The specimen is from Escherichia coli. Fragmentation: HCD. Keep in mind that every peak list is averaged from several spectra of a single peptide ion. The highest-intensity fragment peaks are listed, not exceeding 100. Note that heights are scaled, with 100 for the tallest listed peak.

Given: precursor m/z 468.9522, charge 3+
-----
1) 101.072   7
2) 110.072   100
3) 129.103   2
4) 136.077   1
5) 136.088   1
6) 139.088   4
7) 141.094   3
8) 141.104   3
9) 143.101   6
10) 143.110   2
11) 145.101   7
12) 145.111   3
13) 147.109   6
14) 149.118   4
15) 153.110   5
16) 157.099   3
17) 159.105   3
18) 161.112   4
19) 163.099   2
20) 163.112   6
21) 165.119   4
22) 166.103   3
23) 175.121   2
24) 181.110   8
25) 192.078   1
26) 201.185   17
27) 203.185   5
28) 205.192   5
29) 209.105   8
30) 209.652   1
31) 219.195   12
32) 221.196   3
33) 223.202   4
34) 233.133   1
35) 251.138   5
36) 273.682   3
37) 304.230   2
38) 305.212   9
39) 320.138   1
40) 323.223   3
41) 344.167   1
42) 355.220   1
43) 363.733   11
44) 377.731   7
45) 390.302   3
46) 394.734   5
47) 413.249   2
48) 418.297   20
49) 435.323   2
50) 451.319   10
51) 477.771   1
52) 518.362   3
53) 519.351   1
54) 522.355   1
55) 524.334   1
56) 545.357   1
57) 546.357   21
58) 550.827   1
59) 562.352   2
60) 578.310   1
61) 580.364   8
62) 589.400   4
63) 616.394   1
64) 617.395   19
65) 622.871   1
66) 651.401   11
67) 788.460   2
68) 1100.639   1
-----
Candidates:
1) [+304.2054]-LQAHAEK[+304.2054], probability 99%
Mods: an iTRAQ 8-plex tag on the N-terminus and an iTRAQ 8-plex tag on K7; Order not shown by the fragments: none
Peak identities: 101.072 -> immonium Q, 110.072 -> immonium H, 181.110 -> internal AH-CO, 209.105 -> internal AH, 305.212 -> cleaved tag, 377.731 -> b4^2+, 390.302 -> a1, 394.734 -> y4^2+, 413.249 -> b5^2+, 418.297 -> b1, 451.319 -> y1, 477.771 -> b6^2+, 518.362 -> a2, 546.357 -> b2, 562.352 -> y2-H2O, 580.364 -> y2, 589.400 -> a3, 617.395 -> b3, 651.401 -> y3, 788.460 -> y4